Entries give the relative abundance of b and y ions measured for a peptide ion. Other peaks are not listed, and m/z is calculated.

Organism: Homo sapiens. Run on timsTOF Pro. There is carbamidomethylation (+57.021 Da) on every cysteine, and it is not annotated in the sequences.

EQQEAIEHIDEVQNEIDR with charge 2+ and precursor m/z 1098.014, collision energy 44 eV
586.247	653	b5
646.315	759	y5
699.331	559	b6
774.374	453	y6
828.373	666	b7
873.442	440	y7
965.432	333	b8
1002.485	306	y8
1078.516	546	b9
1117.512	360	y9
1193.543	999	b10
1230.596	133	y10

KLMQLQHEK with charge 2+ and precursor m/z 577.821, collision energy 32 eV
242.186	707	b2
276.155	447	y2
373.227	162	b3
413.214	885	y3
541.273	219	y4
614.369	357	b5
654.357	528	y5
742.428	747	b6
782.416	390	y6
879.487	195	b7
913.456	999	y7
1008.530	89	b8
1026.540	398	y8

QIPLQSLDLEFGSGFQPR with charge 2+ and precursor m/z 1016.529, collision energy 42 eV
242.150	433	b2
272.172	420	y2
339.203	325	b3
400.230	999	y3
452.287	153	b4
547.299	452	y4
580.345	516	b5
604.320	146	y5
667.377	293	b6
691.352	159	y6
748.374	299	y7
780.461	70	b7
895.442	286	y8
1008.572	185	b9
1024.485	127	y9
1137.569	280	y10
1252.596	293	y11
1284.683	223	b11
1365.680	331	y12
1452.712	76	y13

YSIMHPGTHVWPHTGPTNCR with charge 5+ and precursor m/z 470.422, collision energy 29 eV
335.150	255	y2
364.187	455	b3
449.193	389	y3
471.714	999	y8²⁺
495.227	289	b4
520.241	511	y9²⁺
550.240	699	y4
562.271	244	b10²⁺
647.293	577	y5
704.314	466	y6
731.344	122	y12²⁺
786.360	244	b7
805.362	322	y7
810.378	488	y14²⁺
927.434	466	y16²⁺
942.421	477	y8
1039.474	477	y9
1225.553	466	y10
1324.621	233	y11

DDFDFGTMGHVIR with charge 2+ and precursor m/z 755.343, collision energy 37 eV
231.061	274	b2
288.203	230	y2
378.130	317	b3
387.271	195	y3
493.157	999	b4
524.330	126	y4
581.352	382	y5
640.225	130	b5
697.246	56	b6
712.392	360	y6
798.294	87	b7
813.440	243	y7
870.461	525	y8
1017.530	200	y9
1123.415	130	b10
1132.557	165	y10

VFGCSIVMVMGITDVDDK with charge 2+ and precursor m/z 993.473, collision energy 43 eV
304.166	144	b3
377.167	644	y3
464.196	577	b4
476.235	222	y4
551.228	400	b5
591.262	666	y5
664.312	377	b6
692.310	488	y6
763.381	999	b7
805.394	500	y7
862.415	444	y8
894.421	289	b8
993.456	533	y9
993.490	533	b9
1092.524	611	y10
1124.530	777	b10
1223.565	144	y11
1322.633	266	y12

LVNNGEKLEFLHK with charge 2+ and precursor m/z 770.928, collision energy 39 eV
213.160	427	b2
284.172	999	y2
327.203	324	b3
397.256	785	y3
441.246	367	b4
498.267	307	b5
544.324	393	y4
673.367	452	y5
755.405	179	b7
786.451	333	y6
914.546	94	y7
997.531	196	b9
1043.588	222	y8
1100.610	658	y9
1144.600	324	b10
1257.684	120	b11

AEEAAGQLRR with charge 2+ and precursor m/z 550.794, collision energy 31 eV
331.220	375	y2
401.167	437	b4
472.204	666	b5
629.384	531	y5
700.421	999	y6
770.368	416	b8
926.469	437	b9

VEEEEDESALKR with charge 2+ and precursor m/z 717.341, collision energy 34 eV
229.118	999	b2
303.214	803	y2
358.161	411	b3
416.298	470	y3
487.203	392	b4
487.335	460	y4
574.367	960	y5
616.246	372	b5
703.410	744	y6
731.273	108	b6
818.437	676	y7
947.479	627	y8
1018.385	421	b9
1076.522	450	y9
1131.469	323	b10
1205.564	588	y10

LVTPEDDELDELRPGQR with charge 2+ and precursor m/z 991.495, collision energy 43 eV
457.252	999	y4
540.303	872	b5
770.357	174	b7
855.480	317	y7
1083.591	380	y9
1256.553	333	b11

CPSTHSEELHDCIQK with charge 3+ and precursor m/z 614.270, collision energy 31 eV
258.091	413	b2
275.171	284	y2
345.123	474	b3
388.255	818	y3
400.156	500	b7²⁺
400.690	680	y6²⁺
446.170	319	b4
457.232	327	y7²⁺
464.677	456	b8²⁺
521.753	422	y8²⁺
548.286	534	y4
583.229	525	b5
586.274	379	y9²⁺
589.748	810	b10²⁺
629.790	853	y10²⁺
647.262	766	b11²⁺
663.313	672	y5
698.320	698	y11²⁺
727.277	431	b12²⁺
748.844	301	y12²⁺
783.819	319	b13²⁺
792.360	999	y13²⁺
799.304	534	b7
800.372	224	y6
840.886	233	y14²⁺
847.849	465	b14²⁺
913.456	284	y7
928.346	224	b8
1041.431	508	b9
1258.573	190	y10

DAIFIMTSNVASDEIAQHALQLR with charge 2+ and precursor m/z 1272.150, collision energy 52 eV
300.155	661	b3
416.262	630	y3
447.224	154	b4
560.308	876	b5
600.383	707	y5
737.442	999	y6
792.396	630	b7
936.537	538	y8
1049.621	553	y9
1092.539	400	b10
1380.723	169	y12
1451.760	446	y13
1550.828	154	y14

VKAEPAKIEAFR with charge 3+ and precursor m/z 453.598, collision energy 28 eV
393.224	475	y3
466.272	598	y8²⁺
522.267	549	y4
566.311	999	y10²⁺
635.351	336	y5
724.435	352	b7
834.483	614	y7
931.536	344	y8